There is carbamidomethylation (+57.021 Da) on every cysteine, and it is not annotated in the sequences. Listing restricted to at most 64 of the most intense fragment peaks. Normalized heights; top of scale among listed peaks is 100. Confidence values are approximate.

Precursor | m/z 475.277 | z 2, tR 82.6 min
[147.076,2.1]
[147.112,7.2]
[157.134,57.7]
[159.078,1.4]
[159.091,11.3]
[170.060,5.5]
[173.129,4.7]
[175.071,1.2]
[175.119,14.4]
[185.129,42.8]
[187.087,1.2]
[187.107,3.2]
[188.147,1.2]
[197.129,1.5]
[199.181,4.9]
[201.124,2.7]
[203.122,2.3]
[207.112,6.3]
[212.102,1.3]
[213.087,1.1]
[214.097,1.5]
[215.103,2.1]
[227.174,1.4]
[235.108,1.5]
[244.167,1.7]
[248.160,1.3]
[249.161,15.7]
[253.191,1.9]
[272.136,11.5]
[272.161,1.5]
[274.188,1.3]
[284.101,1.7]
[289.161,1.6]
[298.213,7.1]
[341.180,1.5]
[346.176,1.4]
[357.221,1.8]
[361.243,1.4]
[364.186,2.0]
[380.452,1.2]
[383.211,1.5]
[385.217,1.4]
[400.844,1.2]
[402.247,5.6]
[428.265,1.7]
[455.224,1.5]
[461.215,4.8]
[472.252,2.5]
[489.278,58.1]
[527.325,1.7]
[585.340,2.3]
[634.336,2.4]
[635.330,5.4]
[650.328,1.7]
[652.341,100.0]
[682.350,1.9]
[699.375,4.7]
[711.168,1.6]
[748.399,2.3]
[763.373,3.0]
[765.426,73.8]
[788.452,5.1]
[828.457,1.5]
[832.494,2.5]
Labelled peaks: y1 175.119, y2 289.161, y3 402.247, y4 489.278, y5 652.341, y6 765.426, b2 185.129, b3 298.213, y2-NH3 272.136, y3-NH3 385.217, y4-NH3 472.252, y5-H2O 634.336, y6-NH3 748.399, a2 157.134, int SI-CO 173.129, int LL-CO 199.181, int SI 201.124, int LL 227.174, int LYS-H2O 346.176, int LYS 364.186
Best candidate: ALLYSINR (confidence 0.99)
Share of listed intensity explained: 76%; Cleavages seen: 6 of 7; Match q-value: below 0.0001; Precursor neutral mass: 948.539 Da; Order not shown by the fragments: A1-L2

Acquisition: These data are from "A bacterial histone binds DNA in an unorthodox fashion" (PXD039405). The sample: organism: Bdellovibrio bacteriovorus; material: cells; extract: whole cell extract; method: Q Exactive, HCD, 120 min gradient. The peptides come from proteins digested with trypsin. Fragmentation was done with HCD.